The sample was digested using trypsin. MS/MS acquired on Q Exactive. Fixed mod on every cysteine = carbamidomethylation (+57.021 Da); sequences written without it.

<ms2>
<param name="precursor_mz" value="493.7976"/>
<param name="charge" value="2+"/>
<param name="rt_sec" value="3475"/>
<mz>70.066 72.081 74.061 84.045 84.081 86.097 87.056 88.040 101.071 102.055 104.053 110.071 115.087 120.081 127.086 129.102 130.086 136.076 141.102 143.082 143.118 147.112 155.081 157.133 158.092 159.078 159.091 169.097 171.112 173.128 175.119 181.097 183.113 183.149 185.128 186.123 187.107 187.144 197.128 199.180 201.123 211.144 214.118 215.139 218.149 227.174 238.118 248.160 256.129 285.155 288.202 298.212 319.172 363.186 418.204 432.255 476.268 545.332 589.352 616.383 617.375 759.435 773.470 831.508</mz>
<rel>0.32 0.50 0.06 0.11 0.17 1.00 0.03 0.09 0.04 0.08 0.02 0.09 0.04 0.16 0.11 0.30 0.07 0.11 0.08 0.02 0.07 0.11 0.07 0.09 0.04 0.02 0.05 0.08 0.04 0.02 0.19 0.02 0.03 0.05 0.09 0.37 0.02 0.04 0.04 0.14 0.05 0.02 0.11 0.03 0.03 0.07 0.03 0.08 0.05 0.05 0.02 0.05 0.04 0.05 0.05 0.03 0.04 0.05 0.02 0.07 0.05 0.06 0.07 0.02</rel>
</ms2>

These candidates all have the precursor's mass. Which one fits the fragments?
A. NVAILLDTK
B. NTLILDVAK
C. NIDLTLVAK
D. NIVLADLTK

Choice A (NVAILLDTK). Matching the b and y ions to the spectrum gives 8 for A, 3 for B, 2 for C and 3 for D.

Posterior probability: 0.99
Marked peaks: immonium L/I (86.097), immonium V (72.081), a2 (186.123), y1-H2O (129.102), immonium K-NH3 (84.081), internal-IL-CO (199.180), y1 (147.112), b2 (214.118), internal-AI (185.128), immonium D (88.040), internal-AI-CO (157.133), y2 (248.160), internal-IL (227.174), y1-NH3 (130.086), y7 (773.470), internal-VA-CO (143.118), immonium T (74.061), internal-AIL (298.212), b3 (285.155), y3 (363.186), internal-VA (171.112), y4 (476.268), a1 (87.056), y5 (589.352)